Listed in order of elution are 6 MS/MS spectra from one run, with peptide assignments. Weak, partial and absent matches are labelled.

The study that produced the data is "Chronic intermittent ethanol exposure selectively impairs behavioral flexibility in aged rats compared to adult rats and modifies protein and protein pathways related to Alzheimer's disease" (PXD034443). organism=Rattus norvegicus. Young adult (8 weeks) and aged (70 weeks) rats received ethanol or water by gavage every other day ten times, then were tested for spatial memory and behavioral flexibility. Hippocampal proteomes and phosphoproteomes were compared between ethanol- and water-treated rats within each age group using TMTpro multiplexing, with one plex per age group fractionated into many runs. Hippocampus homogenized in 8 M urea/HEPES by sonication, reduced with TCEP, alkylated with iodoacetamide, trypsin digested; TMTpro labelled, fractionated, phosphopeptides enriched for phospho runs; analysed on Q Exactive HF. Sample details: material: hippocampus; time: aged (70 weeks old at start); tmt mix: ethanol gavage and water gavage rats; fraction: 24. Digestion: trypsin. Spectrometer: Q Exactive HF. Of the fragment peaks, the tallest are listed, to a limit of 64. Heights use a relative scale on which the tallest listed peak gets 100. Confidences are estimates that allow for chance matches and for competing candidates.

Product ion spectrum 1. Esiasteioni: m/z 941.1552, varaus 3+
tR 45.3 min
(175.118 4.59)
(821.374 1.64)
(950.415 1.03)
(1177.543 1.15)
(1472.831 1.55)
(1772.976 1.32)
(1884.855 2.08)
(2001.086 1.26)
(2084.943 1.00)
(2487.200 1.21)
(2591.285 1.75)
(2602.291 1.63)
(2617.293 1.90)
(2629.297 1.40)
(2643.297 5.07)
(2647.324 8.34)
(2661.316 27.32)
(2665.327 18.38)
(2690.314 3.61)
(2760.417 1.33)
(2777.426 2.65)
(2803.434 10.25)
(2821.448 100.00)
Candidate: (+304.21)-K(+304.21)AEGAALSNATGAVESTSQAGDR, carrying a sodium ion in place of a proton (+21.982 Da) at an undetermined site
Match probability: 0.40
Observed mass: 2820.444 Da
Explained peaks:
mz,ion
175.12,y1 +R
821.37,y8
950.42,y9 +E
1177.54,y12 +GAV
2084.94,y22
1472.83,b9
1772.98,b13
2001.09,b15 +VE
2647.32,b22
2821.45,prec

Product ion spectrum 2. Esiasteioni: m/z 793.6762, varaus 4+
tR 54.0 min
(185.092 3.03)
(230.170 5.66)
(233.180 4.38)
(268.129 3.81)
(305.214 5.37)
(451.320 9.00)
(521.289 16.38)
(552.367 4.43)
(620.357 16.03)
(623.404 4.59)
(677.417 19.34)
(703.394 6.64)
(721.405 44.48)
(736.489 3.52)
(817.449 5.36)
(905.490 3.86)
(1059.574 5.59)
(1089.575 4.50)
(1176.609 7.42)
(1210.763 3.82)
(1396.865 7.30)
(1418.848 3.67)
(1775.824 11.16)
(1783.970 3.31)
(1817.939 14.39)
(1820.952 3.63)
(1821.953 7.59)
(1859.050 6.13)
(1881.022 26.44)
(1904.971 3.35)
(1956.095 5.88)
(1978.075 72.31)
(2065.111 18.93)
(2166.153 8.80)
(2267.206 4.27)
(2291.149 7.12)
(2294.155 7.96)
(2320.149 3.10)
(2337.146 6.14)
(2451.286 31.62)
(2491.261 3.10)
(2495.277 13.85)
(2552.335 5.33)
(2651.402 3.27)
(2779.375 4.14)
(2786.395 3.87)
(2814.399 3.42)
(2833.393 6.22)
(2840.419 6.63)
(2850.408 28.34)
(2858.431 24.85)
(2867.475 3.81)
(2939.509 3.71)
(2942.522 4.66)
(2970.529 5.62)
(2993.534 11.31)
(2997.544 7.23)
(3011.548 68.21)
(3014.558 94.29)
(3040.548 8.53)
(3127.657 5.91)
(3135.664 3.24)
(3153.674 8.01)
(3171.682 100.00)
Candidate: (+304.21)-TDVTPSTTSPPSYDSVTK(+304.21)PEK(+304.21) with a sodium ion in place of a proton (+21.982 Da) (unlocalised)
Match probability: 0.90
Observed mass: 3170.676 Da
Explained peaks:
mz,ion
451.32,y1 +K(+304.21)
677.42,y3 +PE
1210.76,y5 +TK(+304.21)
1396.87,y7 +SV
1783.97,y10 +SYD(+21.98)
1881.02,y11 +P
1978.08,y12 +P
2065.11,y13 +S
2166.15,y14 +T
2267.21,y15 +T
2451.29,y17 +PS
2552.34,y18 +T
2651.40,y19 +V
521.29,b2 +(+304.21)-TD
620.36,b3 +V
721.41,b4 +T
905.49,b6 +PS
1775.82,b14
2495.28,b18
703.39,b4-H2O
1089.58,b8-H2O
1176.61,b9-H2O
3171.68,prec
305.21,tag ion

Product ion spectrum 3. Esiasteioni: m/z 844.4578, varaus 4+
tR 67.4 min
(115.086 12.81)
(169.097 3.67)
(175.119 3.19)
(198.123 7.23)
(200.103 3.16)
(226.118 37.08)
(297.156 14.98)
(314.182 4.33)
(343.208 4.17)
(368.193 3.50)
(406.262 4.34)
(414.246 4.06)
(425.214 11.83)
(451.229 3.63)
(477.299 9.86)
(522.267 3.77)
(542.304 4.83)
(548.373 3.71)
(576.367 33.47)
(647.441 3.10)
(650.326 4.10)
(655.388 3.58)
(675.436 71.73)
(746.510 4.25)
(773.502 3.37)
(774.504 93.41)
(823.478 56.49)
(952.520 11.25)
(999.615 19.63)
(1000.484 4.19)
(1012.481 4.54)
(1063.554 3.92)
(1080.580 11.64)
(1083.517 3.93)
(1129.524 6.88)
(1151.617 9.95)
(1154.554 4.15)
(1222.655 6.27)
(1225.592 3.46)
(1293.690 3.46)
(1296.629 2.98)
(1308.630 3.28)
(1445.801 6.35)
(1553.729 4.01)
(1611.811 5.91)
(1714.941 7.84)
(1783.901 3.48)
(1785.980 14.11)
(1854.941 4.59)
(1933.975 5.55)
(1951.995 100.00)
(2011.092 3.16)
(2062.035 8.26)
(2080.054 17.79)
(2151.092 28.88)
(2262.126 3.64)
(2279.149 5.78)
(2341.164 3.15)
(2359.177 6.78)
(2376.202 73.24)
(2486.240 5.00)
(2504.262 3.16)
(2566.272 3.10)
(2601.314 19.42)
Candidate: unknown
Observed mass: 3373.802 Da

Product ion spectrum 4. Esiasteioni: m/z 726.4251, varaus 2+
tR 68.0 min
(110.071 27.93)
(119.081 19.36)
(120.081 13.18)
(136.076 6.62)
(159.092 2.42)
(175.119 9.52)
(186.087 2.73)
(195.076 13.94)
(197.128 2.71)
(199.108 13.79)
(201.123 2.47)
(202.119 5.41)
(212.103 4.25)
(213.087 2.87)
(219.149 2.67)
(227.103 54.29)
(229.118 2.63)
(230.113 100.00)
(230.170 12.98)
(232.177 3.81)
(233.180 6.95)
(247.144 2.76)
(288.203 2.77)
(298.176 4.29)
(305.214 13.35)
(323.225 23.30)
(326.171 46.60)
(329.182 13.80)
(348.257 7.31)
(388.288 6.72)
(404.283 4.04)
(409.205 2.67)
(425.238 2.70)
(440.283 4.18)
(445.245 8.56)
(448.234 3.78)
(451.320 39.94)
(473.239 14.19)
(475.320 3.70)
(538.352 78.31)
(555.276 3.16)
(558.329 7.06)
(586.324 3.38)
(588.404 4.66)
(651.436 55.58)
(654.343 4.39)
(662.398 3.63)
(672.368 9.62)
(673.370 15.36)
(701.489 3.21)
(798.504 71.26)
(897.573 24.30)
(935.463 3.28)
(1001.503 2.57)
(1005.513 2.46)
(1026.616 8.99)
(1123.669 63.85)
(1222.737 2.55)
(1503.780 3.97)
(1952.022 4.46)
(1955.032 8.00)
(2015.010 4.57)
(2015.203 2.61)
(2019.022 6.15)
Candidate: TQVPEVFLSK(+304.21)
Match probability: 0.99
Bond coverage: 8 of 9
Observed mass: 1450.836 Da
Explained peaks:
mz,ion
451.32,y1 +K(+304.21)
538.35,y2 +S
651.44,y3 +L
798.50,y4 +F
897.57,y5 +V
1026.62,y6 +E
1123.67,y7 +P
1222.74,y8 +V
230.11,b2 +TQ
329.18,b3 +V
555.28,b5 +PE
654.34,b6 +V
440.28,y5-H2O(2+)
212.10,b2-H2O
213.09,b2-NH3
409.21,b4-NH3
202.12,a2
197.13,VP internal
199.11,PE-CO internal
201.12,LS internal
219.15,VF-CO internal
227.10,PE internal
229.12,EV internal
247.14,VF internal
326.17,VPE internal
425.24,VPEV internal
473.24,PEVF internal
586.32,PEVFL internal
120.08,immonium F
305.21,tag ion

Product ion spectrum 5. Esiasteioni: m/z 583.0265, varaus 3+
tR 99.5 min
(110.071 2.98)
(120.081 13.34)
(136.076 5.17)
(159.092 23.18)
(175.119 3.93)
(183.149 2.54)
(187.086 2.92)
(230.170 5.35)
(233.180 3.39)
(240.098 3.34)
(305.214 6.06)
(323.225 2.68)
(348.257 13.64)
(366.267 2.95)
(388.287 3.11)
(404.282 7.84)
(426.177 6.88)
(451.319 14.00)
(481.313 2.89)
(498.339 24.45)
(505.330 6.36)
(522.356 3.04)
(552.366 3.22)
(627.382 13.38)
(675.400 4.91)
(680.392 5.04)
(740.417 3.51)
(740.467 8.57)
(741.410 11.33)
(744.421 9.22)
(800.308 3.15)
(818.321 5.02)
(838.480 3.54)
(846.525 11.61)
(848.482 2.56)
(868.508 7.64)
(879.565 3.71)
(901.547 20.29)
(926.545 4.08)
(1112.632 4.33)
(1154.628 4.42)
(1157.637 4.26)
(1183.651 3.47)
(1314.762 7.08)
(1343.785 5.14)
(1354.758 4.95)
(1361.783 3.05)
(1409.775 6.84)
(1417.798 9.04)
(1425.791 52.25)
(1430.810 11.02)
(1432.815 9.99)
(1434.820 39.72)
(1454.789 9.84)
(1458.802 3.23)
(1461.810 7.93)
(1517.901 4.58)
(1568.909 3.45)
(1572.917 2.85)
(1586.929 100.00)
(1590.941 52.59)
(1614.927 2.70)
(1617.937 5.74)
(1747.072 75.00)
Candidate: (+304.21)-VTLLDIMIAK(+304.21) with a sodium ion in place of a proton (+21.982 Da) (unlocalised)
Match probability: 0.40
Observed mass: 1746.058 Da
Explained peaks:
mz,ion
451.32,y1 +K(+304.21)
522.36,y2 +A
879.57,y5 +IMI
1343.79,y9
404.28,b1 +(+304.21)-V
505.33,b2 +T
868.51,b5 +LLD(+21.98)
1112.63,b7 +IM
1747.07,prec
305.21,tag ion

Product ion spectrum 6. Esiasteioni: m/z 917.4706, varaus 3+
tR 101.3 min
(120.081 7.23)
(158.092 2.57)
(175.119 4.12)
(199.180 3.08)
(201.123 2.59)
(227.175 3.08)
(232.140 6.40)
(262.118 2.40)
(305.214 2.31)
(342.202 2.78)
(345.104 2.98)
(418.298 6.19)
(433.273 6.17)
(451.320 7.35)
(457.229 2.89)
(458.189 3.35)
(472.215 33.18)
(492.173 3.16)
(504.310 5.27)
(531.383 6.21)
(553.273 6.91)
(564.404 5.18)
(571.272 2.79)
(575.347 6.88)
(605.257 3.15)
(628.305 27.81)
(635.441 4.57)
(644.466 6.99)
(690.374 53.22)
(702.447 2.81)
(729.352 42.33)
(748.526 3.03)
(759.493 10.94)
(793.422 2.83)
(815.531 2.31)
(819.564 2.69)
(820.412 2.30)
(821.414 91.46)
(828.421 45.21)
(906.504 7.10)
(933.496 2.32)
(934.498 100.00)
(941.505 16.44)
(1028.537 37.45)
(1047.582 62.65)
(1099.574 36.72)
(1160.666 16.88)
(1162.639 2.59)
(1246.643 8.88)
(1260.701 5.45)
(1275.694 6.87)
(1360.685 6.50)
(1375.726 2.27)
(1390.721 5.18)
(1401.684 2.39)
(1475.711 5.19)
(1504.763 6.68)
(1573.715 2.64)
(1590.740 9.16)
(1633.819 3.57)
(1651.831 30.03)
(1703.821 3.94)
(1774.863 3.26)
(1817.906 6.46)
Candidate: (+304.21)-QAADMILLDDNFASIVTGVE(-18.01)EGR
Match probability: 0.45
Runners-up: (+304.21)-QAADMILLDDNFASIVTGVEE(-18.01)GR (0.45)
The doubt is over which residue is modified.
Observed mass: 2749.390 Da
Explained peaks, assuming the first:
mz,ion
175.12,y1 +R
232.14,y2 +G
472.22,y4 +E(-18.01)E
628.31,y6 +GV
729.35,y7 +T
828.42,y8 +V
941.51,y9 +I
1028.54,y10 +S
1099.57,y11 +A
1246.64,y12 +F
1360.69,y13 +N
1475.71,y14 +D
1590.74,y15 +D
1703.82,y16 +L
433.27,b1 +(+304.21)-Q
504.31,b2 +A
575.35,b3 +A
690.37,b4 +D
821.41,b5 +M
934.50,b6 +I
1047.58,b7 +L
1160.67,b8 +L
1275.69,b9 +D
1390.72,b10 +D
1504.76,b11 +N
1651.83,b12 +F
158.09,y1-NH3
553.27,y5-H2O
1573.72,y15-NH3
1633.82,b12-H2O
793.42,a5
906.50,a6
199.18,IL-CO internal
201.12,SI internal
227.18,IL internal
262.12,NF internal
342.20,LLD internal
345.10,DDN internal
457.23,LLDD internal
458.19,LDDN internal
492.17,DDNF internal
120.08,immonium F
305.21,tag ion